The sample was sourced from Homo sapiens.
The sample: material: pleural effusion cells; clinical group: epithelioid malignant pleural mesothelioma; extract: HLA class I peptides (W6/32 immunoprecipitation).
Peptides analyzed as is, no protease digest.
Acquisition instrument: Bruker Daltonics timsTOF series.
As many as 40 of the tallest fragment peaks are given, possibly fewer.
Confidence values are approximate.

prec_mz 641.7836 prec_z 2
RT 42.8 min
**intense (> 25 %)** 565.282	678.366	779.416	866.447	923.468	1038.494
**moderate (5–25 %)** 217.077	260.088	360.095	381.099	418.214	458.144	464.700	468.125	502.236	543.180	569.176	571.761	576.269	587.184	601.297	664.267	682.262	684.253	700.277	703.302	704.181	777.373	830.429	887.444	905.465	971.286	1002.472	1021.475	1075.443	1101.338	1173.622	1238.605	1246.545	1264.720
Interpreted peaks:
- 779.416: y(6)
- 1038.494: y(9)
- 565.282: y(4)
- 923.468: y(8)
- 866.447: y(7)
- 678.366: y(5)
- 418.214: y(3)
- 905.465: y(8)-H2O
- 587.184: b(6)-H2O
- 217.077: a(2)
- 360.095: b(3)
- 700.277: b(7)-H2O
- 260.088: int. DGS
Assignment: DEDGSTLFRGW
Match confidence: firm
Monoisotopic mass: 1281.5626 Da
Mass error: -7.7 ppm
Bond coverage: 7 of 10
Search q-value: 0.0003
Measured neutral mass: 1281.553 Da